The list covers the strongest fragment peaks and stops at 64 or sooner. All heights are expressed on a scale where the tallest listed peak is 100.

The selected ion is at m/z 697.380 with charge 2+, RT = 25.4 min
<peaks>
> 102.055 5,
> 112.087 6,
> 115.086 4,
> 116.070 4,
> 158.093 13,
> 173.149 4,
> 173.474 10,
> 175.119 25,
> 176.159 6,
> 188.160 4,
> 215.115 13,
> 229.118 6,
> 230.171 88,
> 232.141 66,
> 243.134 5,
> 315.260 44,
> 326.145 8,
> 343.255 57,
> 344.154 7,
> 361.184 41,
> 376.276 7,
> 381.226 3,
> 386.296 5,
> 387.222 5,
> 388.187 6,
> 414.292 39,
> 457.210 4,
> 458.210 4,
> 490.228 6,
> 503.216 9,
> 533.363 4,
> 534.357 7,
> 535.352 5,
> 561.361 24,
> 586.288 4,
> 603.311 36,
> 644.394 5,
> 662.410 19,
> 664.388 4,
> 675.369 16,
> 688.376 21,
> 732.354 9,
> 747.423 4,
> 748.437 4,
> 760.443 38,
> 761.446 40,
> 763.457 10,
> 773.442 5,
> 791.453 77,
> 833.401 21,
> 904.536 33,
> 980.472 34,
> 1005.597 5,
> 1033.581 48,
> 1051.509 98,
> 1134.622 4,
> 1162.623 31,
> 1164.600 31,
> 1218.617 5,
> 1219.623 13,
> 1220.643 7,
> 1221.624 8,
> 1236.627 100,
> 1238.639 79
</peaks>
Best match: (tmt)-IAFTELEEGR
Posterior probability: 99%
Monoisotopic mass: 1392.7452 Da
Intensity explained: 67%
Backbone bonds with an ion: 9 of 9
Protein match: S1 motif domain-containing protein (CHLRE_07g348500v5, A0A2K3DL30)
Residues whose order the peaks leave open: none
Peaks accounted for: y1 175.119 | y2 232.141 | y3 361.184 | y4 490.228 | y5 603.311 | y6 732.354 | y7 833.401 | y8 980.472 | y9 1051.509 | b1 343.255 | b2 414.292 | b3 561.361 | b4 662.410 | b5 791.453 | b6 904.536 | b7 1033.581 | b8 1162.623 | y1-NH3 158.093 | y2-NH3 215.115 | y3-NH3 344.154 | y5-NH3 586.288 | b4-H2O 644.394 | b5-H2O 773.442 | a1 315.260 | a2 386.296 | a3 533.363 | a5 763.457 | a8 1134.622 | parent-H2O^2 688.376 | int EL 243.134 | imm. E 102.055 | imm. R-NH3 112.087 | tag ion 230.171

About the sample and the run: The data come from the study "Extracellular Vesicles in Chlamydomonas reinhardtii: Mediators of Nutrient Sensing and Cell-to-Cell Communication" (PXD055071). The material is from Chlamydomonas reinhardtii. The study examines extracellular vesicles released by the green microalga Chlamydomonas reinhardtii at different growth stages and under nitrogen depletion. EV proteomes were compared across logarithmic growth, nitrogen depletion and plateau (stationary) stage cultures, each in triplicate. Conditions of this sample: material: extracellular vesicles from culture medium. The peptides result from digestion with trypsin. Instrument: Orbitrap Fusion; fragmentation: HCD.